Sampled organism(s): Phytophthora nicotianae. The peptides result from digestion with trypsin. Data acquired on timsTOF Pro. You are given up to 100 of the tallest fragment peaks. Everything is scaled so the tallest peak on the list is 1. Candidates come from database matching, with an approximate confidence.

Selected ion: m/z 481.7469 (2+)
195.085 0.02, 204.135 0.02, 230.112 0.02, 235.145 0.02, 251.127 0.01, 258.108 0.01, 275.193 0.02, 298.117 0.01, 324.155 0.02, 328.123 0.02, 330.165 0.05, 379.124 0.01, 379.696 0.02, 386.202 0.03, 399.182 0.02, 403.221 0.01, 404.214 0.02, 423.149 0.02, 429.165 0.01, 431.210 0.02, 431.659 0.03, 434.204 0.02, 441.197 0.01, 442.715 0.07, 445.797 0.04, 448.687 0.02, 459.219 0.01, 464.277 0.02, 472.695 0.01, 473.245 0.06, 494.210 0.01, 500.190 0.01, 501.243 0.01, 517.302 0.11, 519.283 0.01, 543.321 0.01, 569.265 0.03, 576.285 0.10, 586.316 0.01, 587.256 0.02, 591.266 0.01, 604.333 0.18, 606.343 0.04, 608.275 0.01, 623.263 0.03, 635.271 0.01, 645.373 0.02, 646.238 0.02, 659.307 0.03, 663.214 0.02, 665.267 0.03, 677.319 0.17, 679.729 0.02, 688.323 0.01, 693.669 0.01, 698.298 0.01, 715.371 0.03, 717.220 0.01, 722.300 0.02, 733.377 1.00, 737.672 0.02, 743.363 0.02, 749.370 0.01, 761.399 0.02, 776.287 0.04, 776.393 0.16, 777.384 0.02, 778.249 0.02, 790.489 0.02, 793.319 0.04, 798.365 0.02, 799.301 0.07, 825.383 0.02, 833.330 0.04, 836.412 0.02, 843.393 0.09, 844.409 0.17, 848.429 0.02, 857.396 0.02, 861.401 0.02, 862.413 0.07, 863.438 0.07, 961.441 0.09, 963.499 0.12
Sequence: TQESLEAGK
Est. probability: 0.99
Molecular formula: C39H67N11O17 | Cleavages seen: 6 of 8 | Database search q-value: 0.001
Fragment matches:
mz,ion
204.135,y2+
404.214,y4+
517.302,y5+
604.333,y6+
733.377,y7+
230.112,b2+
688.323,b6+
386.202,y4-H2O+
586.316,y6-H2O+
715.371,y7-H2O+
844.409,y8-NH3+
429.165,b4-NH3+
798.365,b8-H2O+
258.108,internal QE
330.165,internal ESL